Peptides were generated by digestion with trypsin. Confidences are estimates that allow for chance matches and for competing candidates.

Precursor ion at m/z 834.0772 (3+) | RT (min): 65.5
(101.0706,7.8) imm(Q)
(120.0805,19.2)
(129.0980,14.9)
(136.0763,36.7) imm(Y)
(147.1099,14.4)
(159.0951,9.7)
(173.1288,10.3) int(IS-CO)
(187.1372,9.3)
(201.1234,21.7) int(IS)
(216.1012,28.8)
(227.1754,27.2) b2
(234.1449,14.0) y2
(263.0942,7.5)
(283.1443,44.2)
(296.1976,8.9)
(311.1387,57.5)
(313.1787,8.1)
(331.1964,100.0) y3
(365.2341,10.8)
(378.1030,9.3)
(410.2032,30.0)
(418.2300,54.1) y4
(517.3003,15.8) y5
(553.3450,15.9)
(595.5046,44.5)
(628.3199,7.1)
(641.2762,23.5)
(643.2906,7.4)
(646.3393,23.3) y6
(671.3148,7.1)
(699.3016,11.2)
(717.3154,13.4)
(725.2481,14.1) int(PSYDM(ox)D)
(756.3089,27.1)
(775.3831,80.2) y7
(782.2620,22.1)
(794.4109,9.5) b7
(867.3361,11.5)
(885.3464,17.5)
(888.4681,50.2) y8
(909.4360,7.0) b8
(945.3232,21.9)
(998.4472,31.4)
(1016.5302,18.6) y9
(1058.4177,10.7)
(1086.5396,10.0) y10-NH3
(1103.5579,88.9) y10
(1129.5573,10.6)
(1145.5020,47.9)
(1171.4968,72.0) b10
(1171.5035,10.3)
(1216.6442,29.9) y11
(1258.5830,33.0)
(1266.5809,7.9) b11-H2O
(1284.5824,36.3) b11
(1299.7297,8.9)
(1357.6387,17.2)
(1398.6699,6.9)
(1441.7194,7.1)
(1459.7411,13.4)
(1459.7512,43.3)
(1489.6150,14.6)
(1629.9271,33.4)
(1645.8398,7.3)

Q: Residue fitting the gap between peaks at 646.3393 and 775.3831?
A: Here the gap is 129.0438, a match for glutamate (E) with its residue mass of 129.0426.

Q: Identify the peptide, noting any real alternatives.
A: LLYGPSYDM(ox)DLISQIEEVSPSK, secure

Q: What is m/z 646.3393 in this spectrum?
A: Ion: y6. m/z: 646.3393. Corresponds to the last 6 residues (EVSPSK), charge 1+.